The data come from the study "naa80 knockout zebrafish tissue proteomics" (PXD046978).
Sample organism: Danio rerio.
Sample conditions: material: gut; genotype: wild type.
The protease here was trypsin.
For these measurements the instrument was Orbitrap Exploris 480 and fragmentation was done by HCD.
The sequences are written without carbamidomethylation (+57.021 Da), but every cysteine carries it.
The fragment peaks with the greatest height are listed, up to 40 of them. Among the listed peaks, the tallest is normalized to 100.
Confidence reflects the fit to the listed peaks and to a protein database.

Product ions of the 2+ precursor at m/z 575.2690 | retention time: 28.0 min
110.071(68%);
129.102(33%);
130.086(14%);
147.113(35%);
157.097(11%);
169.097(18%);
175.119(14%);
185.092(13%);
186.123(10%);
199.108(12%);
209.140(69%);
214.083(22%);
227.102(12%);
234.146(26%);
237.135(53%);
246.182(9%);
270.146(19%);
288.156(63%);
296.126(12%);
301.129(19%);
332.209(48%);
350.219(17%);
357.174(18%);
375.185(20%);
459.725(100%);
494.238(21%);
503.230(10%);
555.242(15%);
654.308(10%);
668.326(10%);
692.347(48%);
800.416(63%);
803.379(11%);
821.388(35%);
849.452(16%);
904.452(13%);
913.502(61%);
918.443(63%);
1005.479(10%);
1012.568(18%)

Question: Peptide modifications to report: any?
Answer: No modification to report.

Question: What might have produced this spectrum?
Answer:
1. GSSPESEIESK 99%

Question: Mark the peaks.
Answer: {"y1": 147.113, "y2": 234.146, "y6": 692.347, "y7": 821.388, "y8": 918.443, "y8^2": 459.725, "y9": 1005.479, "y1-H2O": 129.102, "y1-NH3": 130.086, "y7-H2O": 803.379, "y9-H2O^2": 494.238, "b3-H2O": 214.083}

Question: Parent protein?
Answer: Carboxypeptidase B (cpb1, F1QJN9), residues 273 to 283.

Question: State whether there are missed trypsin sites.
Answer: No site was missed.

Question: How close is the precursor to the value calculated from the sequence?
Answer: With a calculated m/z of 575.2671, the error comes to +3.2 ppm.

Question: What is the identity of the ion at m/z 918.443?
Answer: Identity of m/z 918.443: y8 - the last 8 residues (PESEIESK), charge 1+.